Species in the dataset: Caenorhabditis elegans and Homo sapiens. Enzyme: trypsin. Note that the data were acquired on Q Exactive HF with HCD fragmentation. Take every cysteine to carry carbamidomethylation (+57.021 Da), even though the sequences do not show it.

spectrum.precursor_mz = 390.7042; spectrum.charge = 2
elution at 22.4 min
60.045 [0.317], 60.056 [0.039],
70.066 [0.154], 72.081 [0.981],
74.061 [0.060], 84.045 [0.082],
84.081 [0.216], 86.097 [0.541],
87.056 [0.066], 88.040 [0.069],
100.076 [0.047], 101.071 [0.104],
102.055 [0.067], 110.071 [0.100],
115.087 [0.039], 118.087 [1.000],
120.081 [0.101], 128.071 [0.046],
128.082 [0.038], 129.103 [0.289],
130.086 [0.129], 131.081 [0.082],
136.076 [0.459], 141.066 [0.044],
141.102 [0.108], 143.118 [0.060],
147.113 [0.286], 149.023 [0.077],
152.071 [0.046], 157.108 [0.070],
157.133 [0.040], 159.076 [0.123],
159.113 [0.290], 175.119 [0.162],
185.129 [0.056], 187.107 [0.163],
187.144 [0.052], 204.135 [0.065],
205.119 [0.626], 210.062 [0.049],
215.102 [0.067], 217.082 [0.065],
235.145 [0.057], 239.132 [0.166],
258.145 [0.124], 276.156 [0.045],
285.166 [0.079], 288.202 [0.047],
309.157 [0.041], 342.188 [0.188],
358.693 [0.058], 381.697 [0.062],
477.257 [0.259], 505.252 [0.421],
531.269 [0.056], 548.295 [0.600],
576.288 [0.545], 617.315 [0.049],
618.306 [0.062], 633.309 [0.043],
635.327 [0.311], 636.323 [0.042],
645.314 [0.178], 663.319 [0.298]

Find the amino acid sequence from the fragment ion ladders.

Converting the precursor at m/z 390.7042 (2+) to neutral mass gives 779.394 Da.

With water plus a proton (19.018) as the starting point, the y ladder from the C-terminus reads:
y1 118.087: +99.069 = V
y2 205.119: +87.032 = S
y3 276.156: +71.037 = A
The last y ion falls 504.25 short of MH+, which corresponds to residues not identified by this step

We read the b series from the N-terminus, starting from a proton (1.007):
b2 285.166: +284.159 = maybe Q + R; order not shown
b3 342.188: +57.022 = G
b4 505.252: +163.064 = Y
b5 576.288: +71.036 = A
b6 663.319: +87.031 = S
From the last b ion to the whole peptide (MH+ - H2O): 99.07 = V

Sequence with mass gaps: (284.159 Da)GYASV.

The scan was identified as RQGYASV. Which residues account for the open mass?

- RQ: calculated 284.160, observed 284.159
Calculated mass 779.393 Da; observed 779.394 Da.

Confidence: firm
Assignments:
mz,ion
60.05,immonium S
72.08,immonium V
84.05,immonium Q-17
100.08,y1-18
101.07,immonium Q
118.09,y1
131.08,int AS-28
136.08,immonium Y
141.07,int AS-18
159.08,int AS
187.11,y2-18
205.12,y2
258.15,y3-18
276.16,y3
285.17,b2
342.19,b3
381.70,precursor-18(2+)
477.26,a4
505.25,b4
548.30,a5
576.29,b5
635.33,a6
645.31,b6-18
663.32,b6